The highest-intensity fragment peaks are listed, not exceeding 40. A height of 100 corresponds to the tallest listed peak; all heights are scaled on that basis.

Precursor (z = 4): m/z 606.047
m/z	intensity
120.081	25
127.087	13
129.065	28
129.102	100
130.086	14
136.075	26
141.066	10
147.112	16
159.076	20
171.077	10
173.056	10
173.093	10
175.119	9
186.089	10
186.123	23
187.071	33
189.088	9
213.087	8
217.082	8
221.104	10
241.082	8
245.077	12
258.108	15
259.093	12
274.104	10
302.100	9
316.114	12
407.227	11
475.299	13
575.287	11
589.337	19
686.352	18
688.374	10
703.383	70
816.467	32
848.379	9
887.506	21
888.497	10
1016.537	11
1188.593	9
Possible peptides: {"AGEEFGKEVNATGDEAINNARTK": 0.99}
Explained intensity: 82%
Peak annotations: immonium F = 120.081, b2 = 129.065, y1-H2O = 129.102, y1-NH3 = 130.086, internal-TG-H2O = 141.066, y1 = 147.112, internal-TG = 159.076, internal-GD = 173.056, internal-AT = 173.093, internal-NA = 186.089, internal-GK = 186.123, internal-GE = 187.071, internal-DE-CO = 217.082, internal-EE-H2O = 241.082, internal-DE = 245.077, b3 = 258.108, internal-EE = 259.093, internal-TGD = 274.104, internal-GDE = 302.100, internal-GEE = 316.114, y4 = 475.299, y5 = 589.337, y6-NH3 = 686.352, y6 = 703.383, y7 = 816.467, b8 = 848.379, y8 = 887.506, y9 = 1016.537, y11 = 1188.593

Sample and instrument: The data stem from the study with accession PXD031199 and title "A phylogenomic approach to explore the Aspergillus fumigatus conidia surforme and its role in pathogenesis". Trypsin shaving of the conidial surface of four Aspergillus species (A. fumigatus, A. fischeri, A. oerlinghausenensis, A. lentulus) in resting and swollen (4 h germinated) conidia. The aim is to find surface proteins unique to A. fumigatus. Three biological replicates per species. Sample details: material: conidial surface peptides (trypsin shaving); medium: potato dextrose agar. Proteins were subjected to digestion with trypsin. Instrument = Q Exactive HF.